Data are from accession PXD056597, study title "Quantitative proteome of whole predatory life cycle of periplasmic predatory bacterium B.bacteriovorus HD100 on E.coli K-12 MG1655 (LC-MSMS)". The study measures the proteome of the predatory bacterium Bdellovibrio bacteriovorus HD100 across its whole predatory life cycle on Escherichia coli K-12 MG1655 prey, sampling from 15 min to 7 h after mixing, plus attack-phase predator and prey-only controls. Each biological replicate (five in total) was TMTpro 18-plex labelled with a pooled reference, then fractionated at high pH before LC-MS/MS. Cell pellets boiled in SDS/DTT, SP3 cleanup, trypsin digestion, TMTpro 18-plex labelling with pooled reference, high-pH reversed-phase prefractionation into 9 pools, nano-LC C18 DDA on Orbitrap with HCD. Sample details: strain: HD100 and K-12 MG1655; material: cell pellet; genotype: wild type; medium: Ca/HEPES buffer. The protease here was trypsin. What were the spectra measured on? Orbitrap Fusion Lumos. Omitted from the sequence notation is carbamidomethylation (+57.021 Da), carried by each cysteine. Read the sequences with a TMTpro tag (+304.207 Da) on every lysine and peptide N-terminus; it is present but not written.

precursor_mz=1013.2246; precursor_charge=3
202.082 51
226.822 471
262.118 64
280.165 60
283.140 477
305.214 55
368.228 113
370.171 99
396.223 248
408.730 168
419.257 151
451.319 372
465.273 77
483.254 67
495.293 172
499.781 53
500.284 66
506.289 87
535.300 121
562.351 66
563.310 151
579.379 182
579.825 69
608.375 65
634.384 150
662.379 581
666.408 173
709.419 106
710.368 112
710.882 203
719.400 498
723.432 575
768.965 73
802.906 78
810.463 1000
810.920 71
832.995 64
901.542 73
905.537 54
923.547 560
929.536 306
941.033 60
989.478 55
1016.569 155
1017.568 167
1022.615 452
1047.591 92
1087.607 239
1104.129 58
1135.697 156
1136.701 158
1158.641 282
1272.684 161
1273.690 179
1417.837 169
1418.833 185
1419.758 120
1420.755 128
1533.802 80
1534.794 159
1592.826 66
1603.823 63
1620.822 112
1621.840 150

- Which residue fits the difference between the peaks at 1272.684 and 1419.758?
  The spacing of 147.074 matches phenylalanine (F), whose residue mass is 147.068.

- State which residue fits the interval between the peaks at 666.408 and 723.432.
  Peak-to-peak difference 57.024; matches glycine (G), residue mass 57.021.

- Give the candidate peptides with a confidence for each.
  NSGVGPLSAANFNSPGQIVISGSQK [99%]

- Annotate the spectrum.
  202.082 [internal NS]; 262.118 [internal NF]; 283.140 [internal PGQ]; 305.214 [tag ion]; 370.171 [internal SPGQ]; 396.223 [internal PGQI]; 419.257 [b1]; 451.319 [y1]; 495.293 [internal PGQIV]; 506.289 [b2]; 562.351 [y2-NH3]; 563.310 [b3]; 579.379 [y2]; 608.375 [internal PGQIVI]; 634.384 [a4]; 662.379 [b4]; 666.408 [y3]; 709.419 [y11^2]; 719.400 [b5]; 723.432 [y4]; 810.463 [y5]; 901.542 [a7]; 905.537 [y6-H2O]; 923.547 [y6]; 929.536 [b7]; 1016.569 [b8]; 1017.568 [b8 isotope]; 1022.615 [y7]; 1087.607 [b9]; 1135.697 [y8]; 1136.701 [y8 isotope]; 1158.641 [b10]; 1272.684 [b11]; 1273.690 [b11 isotope]; 1417.837 [y11]; 1418.833 [y11 isotope]; 1419.758 [b12]; 1420.755 [b12 isotope]; 1533.802 [b13]; 1592.826 [a14]; 1620.822 [b14]

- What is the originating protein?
  Malonyl CoA-acyl carrier protein transacylase (fabD, Q6MLJ6), residues 151 to 175.

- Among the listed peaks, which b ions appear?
  b1, b2, b3, b4, b5, b7, b8, b9, b10, b11, b12, b13 and b14.

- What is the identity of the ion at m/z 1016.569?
  For m/z 1016.569, the assignment is b8: the first 8 residues (NSGVGPLS), charge 1+.